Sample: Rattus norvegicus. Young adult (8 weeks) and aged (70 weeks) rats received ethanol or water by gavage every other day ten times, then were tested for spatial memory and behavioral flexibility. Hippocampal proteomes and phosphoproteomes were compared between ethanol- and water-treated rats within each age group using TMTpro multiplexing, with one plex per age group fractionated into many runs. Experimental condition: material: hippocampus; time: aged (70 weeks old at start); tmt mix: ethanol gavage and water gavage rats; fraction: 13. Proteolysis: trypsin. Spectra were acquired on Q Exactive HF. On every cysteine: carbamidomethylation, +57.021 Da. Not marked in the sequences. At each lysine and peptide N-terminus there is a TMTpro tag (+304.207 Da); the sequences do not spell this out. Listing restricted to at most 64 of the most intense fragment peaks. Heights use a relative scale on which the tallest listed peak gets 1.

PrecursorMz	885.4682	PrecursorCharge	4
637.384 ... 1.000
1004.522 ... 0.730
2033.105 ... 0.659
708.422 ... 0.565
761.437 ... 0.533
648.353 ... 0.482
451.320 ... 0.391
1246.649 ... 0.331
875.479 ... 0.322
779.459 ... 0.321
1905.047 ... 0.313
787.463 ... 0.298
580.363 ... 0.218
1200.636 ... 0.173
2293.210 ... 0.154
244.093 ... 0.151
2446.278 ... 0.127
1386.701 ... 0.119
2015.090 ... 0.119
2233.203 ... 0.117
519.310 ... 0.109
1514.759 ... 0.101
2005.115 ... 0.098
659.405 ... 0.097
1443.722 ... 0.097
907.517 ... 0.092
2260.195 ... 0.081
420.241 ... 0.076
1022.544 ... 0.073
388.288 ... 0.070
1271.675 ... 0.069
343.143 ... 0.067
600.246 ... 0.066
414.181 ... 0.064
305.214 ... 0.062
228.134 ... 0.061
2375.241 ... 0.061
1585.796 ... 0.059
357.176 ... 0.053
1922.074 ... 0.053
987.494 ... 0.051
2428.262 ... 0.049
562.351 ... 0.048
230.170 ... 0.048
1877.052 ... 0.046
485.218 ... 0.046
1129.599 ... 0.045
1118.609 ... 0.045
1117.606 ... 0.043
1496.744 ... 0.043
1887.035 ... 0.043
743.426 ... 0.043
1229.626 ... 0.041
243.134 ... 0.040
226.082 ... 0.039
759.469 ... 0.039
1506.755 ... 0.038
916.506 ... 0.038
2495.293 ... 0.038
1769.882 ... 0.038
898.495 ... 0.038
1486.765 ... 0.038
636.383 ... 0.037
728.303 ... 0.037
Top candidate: DVELNELEPEKQPMNAADGAAAGEK (confidence 99%)
Modifications: only the fixed ones; Molecular formula: C133[13C]21H251N33[15N]6O52S; Precursor error: -0.2 ppm; Explained intensity: 86%; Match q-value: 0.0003; Organism: Rattus norvegicus; Residues whose order the peaks leave open: P9-K11, P13-N15, G19-A20
Ions assigned:
226.082 int(NE-H2O)
228.134 int(LN)
243.134 int(EL)
244.093 int(NE)
305.214 whole tag
343.143 int(PMN)
357.176 int(ELN)
414.181 int(PMNA)
420.241 b1+
451.320 y1+
485.218 int(PMNAA)
519.310 b2+
562.351 y2-H2O+
580.363 y2+
600.246 int(PMNAAD)
637.384 y3+
648.353 b3+
659.405 int(PEK)
708.422 y4+
743.426 b4-H2O+
761.437 b4+
779.459 y5+
787.463 int(PEKQ)
875.479 b5+
907.517 y7+
987.494 b6-NH3+
1004.522 b6+
1022.544 y8+
1117.606 b7+
1118.609 b7+ M+1
1229.626 b8-NH3+
1246.649 b8+
1506.755 y13+
1877.052 a11+
1887.035 b11-H2O+
1905.047 b11+
2005.115 a12+
2015.090 b12-H2O+
2033.105 b12+
2293.210 y17+
2375.241 b15+
2428.262 b16-H2O+
2446.278 b16+